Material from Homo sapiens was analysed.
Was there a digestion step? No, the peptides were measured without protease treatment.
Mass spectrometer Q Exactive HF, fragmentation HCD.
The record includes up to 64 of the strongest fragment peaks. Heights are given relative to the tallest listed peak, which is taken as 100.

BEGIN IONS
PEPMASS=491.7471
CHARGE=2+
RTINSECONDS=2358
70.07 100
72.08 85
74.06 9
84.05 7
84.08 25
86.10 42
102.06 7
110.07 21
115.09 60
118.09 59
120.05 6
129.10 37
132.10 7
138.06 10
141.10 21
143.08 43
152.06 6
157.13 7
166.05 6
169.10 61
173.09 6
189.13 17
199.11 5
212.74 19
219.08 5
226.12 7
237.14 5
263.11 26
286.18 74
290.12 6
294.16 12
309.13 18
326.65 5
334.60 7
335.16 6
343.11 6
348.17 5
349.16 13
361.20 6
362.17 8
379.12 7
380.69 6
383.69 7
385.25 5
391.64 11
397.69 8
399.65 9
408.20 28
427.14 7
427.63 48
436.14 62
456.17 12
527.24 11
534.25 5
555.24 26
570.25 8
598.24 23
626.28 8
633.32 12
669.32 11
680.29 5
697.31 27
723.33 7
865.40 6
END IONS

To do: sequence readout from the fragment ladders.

The precursor at m/z 491.7471 with charge 2+ has a neutral mass of 981.480 Da.

The y ions, taken from the C-terminus, build up from water plus a proton (19.018):
y1 118.09: +99.07 = V
y2 189.13: +71.04 = A
y3 286.18: +97.05 = P
y4 385.25: +99.07 = V
MH+ exceeds the last y ion by 597.24, corresponding to residues not identified by this step

b series, reading in from the N-terminus, initial value a proton (1.007):
b2 143.08: +142.07 = maybe A + A
b3 290.12: +147.04 = M(+15.99)
b 598.24: +308.12 = residues not identified by this step
b 697.31: +99.07 = V
b 865.40: +168.09 = a gap that may be A + P (this step gives no order)
Mass difference, last b ion to MH+ minus H2O: 99.08 = V

Together the steps give (142.07 Da)M[Oxidation](308.12 Da)VPAV, with each open stretch written as its mass.

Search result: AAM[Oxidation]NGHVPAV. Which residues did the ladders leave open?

142.07 = AA (calculated 142.074)
308.12 = NGH (calculated 308.123)
Its calculated mass is 981.470 Da, and the precursor gives 981.480.

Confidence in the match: very high
Ion assignments:
70.07	Imm-P
72.08	Imm-V
110.07	Imm-H
115.09	a2
118.09	y1
141.10	internal PA-CO
143.08	b2
169.10	internal PA
189.13	y2
219.08	internal AM[Oxidation]
226.12	b3-CH4SO
237.14	internal HV
286.18	y3
290.12	b3
294.16	internal GHV
309.13	internal NGH
349.16	b7²⁺
385.25	y4
397.69	b8²⁺
408.20	internal NGHV
456.17	internal M[Oxidation]NGH
534.25	b6-CH4SO
570.25	a6
598.24	b6
633.32	b7-CH4SO
669.32	a7
680.29	b7-NH3
697.31	b7
865.40	b9